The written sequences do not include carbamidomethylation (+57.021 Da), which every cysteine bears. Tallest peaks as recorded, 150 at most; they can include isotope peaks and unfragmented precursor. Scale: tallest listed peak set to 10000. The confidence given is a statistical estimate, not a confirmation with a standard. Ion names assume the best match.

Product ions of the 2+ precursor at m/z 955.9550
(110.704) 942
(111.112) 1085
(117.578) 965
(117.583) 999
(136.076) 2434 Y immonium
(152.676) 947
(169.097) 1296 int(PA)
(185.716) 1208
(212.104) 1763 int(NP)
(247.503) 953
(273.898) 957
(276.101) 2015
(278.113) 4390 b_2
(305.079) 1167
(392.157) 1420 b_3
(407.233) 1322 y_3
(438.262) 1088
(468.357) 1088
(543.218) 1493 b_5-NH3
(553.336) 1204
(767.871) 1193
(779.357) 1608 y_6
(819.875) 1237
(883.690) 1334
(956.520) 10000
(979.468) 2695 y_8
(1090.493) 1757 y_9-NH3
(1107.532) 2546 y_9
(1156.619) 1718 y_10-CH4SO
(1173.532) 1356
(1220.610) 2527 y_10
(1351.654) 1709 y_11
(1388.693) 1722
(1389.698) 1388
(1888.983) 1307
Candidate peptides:
1) YNNPAMLQSIDQEM[Oxidation]LK	99%
Modifications: oxidation on M14
Cleavages seen: 8 of 15
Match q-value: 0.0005
Neutral mass: 1909.895 Da
Stretches of unproven order: Y1-N2, P4-A5, S9-I10, D11-E13, M14-K16

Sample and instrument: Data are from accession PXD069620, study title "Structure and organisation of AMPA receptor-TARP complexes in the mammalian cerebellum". Material from Sus scrofa domesticus was analysed. Sample details: material: cerebellar synaptosome AMPA receptor complexes; treatment: GluA4 nanobody (Nb74) pull-down. Digestion was done with trypsin. MS2 spectra: HCD, acquired on Q Exactive Plus.